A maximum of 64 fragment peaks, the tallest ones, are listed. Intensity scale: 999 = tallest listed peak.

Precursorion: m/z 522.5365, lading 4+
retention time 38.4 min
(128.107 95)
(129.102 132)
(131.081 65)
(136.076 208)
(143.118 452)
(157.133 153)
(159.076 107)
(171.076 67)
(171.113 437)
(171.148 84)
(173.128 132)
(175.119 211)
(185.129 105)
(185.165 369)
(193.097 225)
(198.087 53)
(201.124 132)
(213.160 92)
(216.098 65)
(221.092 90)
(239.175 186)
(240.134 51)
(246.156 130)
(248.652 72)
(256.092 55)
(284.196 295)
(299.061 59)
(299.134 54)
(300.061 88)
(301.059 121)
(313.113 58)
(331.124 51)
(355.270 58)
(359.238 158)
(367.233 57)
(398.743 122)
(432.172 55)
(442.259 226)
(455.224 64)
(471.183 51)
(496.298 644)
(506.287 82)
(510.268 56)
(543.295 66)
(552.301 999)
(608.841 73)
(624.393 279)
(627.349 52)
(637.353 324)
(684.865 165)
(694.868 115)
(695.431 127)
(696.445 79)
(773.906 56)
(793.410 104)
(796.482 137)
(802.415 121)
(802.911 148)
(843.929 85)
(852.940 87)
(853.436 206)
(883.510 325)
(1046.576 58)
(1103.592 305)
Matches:
#1 VAIVTGGTDGIGYSTAKHLAR: 99%
Chemical formula: C91H151N27O29
Theoretical neutral mass: 2086.1171 Da
Precursor mass error: -0.1 ppm
Matched intensity: 82%
Bond coverage: 18 of 20
Protein: Polyprenol dehydrogenase (DHRSX, Q8N5I4)
Assigned peaks:
y10++ 552.30
y4 496.30
a2 143.12
b2 171.11
internal IV-CO 185.17
y8 883.51
y12++ 637.35
y10 1103.59
b3 284.20
y5 624.39
y8++ 442.26
internal GY-CO 193.10
y1 175.12
immonium Y 136.08
b10-H2O 853.44
y3 359.24
internal AI-CO 157.13
y16++ M+1 802.91
y7 796.48
internal VT-CO 173.13
internal VT 201.12
y2 246.16
y6 695.43
y7++ 398.74
y16++ 802.42
y13++ 694.87
internal TG 159.08
internal AI 185.13
y16-H2O++ 793.41
internal IV 213.16
internal GY 221.09
y17++ 852.94
y17-H2O++ 843.93
y11++ 608.84
y4++ 248.65
y10-H2O++ 543.30
internal TG-CO 131.08
internal TGG 216.10
y9 1046.58
y15++ 773.91
internal TGG-H2O 198.09
internal GGTD 331.12

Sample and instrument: Sample organism: Homo sapiens. Protein digestion was performed with trypsin. Fragmentation technique: HCD.